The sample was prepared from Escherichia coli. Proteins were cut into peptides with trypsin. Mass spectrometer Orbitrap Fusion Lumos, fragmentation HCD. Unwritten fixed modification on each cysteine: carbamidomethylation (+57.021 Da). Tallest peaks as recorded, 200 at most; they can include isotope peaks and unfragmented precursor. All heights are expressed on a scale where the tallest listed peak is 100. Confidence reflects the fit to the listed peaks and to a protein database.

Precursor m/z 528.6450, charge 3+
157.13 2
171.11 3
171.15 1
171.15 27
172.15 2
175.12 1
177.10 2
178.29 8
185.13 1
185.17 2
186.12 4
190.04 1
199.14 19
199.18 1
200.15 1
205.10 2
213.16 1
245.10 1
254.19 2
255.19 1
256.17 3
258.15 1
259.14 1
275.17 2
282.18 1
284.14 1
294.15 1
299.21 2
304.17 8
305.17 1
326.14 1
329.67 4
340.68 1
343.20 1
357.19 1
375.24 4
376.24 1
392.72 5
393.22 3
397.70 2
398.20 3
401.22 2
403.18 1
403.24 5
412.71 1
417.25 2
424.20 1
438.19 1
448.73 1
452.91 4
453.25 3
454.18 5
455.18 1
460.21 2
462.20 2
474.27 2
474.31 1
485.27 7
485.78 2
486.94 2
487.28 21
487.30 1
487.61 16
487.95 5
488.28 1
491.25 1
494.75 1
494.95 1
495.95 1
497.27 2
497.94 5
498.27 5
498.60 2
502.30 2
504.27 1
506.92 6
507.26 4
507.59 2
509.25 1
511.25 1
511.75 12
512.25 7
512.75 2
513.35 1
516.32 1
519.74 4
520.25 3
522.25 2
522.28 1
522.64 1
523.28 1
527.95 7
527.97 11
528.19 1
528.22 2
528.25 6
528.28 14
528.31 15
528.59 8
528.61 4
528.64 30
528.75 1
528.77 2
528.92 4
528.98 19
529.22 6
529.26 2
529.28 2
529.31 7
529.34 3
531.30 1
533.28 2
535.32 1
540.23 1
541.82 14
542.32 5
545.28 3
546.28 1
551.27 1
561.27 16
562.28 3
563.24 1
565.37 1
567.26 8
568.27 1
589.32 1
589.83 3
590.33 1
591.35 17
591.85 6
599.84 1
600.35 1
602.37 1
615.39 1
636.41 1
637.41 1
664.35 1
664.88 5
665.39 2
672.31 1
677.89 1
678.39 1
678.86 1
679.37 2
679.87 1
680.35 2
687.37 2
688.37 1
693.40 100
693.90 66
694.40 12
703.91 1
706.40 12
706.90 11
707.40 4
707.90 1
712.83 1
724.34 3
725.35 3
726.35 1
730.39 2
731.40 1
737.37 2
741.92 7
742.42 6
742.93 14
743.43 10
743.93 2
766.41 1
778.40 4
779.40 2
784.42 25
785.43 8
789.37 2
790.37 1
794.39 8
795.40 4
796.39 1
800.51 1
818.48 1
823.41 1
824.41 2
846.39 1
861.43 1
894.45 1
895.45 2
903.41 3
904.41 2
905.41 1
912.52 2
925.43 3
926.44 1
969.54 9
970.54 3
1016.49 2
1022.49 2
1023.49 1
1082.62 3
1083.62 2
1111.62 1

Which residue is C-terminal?
Lysine (K)

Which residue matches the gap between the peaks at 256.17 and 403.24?
The distance between the peaks is 147.07, which fits the residue mass of phenylalanine (F), 147.07.

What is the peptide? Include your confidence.
VVGFVLGKPPVSEQK
Certainty: 99%

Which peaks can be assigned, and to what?
171.11 = internal LG, 171.15 = a2, 172.15 = a2 isotope, 177.10 = internal GF-CO, 185.17 = internal VL-CO, 186.12 = internal GK, 199.14 = b2, 200.15 = b2 isotope, 205.10 = internal GF, 213.16 = internal VL, 256.17 = b3, 258.15 = y2-NH3, 275.17 = y2, 299.21 = internal LGK, 304.17 = internal VGF, 305.17 = internal VGF isotope, 375.24 = a4, 376.24 = a4 isotope, 392.72 = y7++, 393.22 = y7++ isotope, 403.24 = b4, 417.25 = internal GFVL, 474.31 = a5, 485.27 = y9++, 485.78 = y9++ isotope, 491.25 = y4, 502.30 = b5, 522.64 = precursor-H2O+++, 528.64 = precursor+++, 541.82 = y10++, 542.32 = y10++ isotope, 591.35 = y11++, 591.85 = y11++ isotope, 615.39 = b6, 664.88 = y12++, 665.39 = y12++ isotope, 687.37 = y6, 688.37 = y6 isotope, 693.40 = y13++, 693.90 = y13++ isotope, 694.40 = y13++ 2nd isotope, 742.93 = y14++, 743.43 = y14++ isotope, 743.93 = y14++ 2nd isotope, 766.41 = y7-H2O, 784.42 = y7, 785.43 = y7 isotope, 800.51 = b8, 912.52 = y8, 969.54 = y9, 970.54 = y9 isotope, 1082.62 = y10, 1083.62 = y10 isotope

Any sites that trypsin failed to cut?
It has none.